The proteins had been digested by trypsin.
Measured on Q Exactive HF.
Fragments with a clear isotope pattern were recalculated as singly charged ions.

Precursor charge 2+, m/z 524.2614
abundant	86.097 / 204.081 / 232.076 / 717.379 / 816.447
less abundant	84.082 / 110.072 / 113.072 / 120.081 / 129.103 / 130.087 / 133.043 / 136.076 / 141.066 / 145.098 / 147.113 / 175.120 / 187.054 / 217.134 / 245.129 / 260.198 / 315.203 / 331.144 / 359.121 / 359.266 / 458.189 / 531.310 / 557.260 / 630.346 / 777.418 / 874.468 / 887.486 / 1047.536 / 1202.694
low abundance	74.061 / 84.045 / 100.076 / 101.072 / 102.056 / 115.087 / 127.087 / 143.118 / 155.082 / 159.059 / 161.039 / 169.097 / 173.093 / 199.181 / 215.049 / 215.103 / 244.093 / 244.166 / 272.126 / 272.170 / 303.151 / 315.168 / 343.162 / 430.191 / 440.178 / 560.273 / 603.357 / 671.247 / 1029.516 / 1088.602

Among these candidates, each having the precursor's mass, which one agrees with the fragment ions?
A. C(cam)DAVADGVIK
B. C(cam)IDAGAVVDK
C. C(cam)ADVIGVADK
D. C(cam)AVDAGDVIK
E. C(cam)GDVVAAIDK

Result: D, C(cam)AVDAGDVIK. Looking at matched b and y ions, we get 5 for A, 3 for B, 4 for C, 9 for D and 2 for E.

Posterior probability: 99%
Matched peaks: {"204.081": "a2", "232.076": "b2", "86.097": "imm(L/I)", "717.379": "y7", "816.447": "y8", "133.043": "a1", "147.113": "y1", "129.103": "y1-H2O", "331.144": "b3", "260.198": "y2", "359.121": "DAGD internal", "130.087": "y1-NH3", "531.310": "y5", "887.486": "y9", "84.082": "imm(K-NH3)", "359.266": "y3", "343.162": "VDAG internal", "244.093": "DAG internal", "272.126": "GDV internal", "671.247": "b7-H2O", "215.103": "VD internal", "303.151": "a3"}